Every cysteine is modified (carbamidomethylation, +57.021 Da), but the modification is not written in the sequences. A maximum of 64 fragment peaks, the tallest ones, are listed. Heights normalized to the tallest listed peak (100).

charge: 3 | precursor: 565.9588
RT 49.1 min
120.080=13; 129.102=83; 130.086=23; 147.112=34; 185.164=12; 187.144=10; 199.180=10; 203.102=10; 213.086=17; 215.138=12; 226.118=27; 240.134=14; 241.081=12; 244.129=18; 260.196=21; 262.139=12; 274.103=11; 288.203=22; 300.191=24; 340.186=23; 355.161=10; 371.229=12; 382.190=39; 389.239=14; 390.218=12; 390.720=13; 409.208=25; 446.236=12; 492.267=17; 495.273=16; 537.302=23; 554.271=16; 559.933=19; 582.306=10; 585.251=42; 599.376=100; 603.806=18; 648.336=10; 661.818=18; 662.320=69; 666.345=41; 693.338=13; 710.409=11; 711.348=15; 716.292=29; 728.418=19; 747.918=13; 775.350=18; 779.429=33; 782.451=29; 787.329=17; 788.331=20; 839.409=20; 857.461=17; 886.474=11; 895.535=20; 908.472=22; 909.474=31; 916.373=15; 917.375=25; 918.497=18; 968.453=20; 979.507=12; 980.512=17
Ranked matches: {"IMHISEQEEPIELK": "very high, 99%"}
Modifications: none
Chemical formula: C74H122N18O25S
Monoisotopic mass: 1694.8549 Da
Precursor mass error: -0.2 ppm
Bond coverage: 10 of 13
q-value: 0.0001
Protein match: Spatacsin (SPG11, Q96JI7)
Organism: Homo sapiens
Ions assigned:
  129.102 y1-H2O
  130.086 y1-NH3
  147.112 y1
  260.196 y2
  300.191 y5^2
  340.186 internal EPI
  371.229 y3-H2O
  382.190 b3
  389.239 y3
  495.273 b4
  582.306 b5
  599.376 y5
  693.338 b6-H2O
  710.409 y6-H2O
  711.348 b6
  728.418 y6
  839.409 b7
  857.461 y7
  968.453 b8

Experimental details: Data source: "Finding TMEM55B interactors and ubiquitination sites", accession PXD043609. Source organism: Homo sapiens. The study asks how the lysosomal protein TMEM55B coordinates cellular responses to oxidative stress. GFP-tagged TMEM55B (wild type or the PPXY-motif mutant P66A) was immunoprecipitated from U2OS cells treated with or without sodium arsenite, and the interactors and ubiquitination sites of TMEM55B were identified by mass spectrometry. Peptides were produced with trypsin as the protease. Acquired on Orbitrap Fusion Lumos with HCD.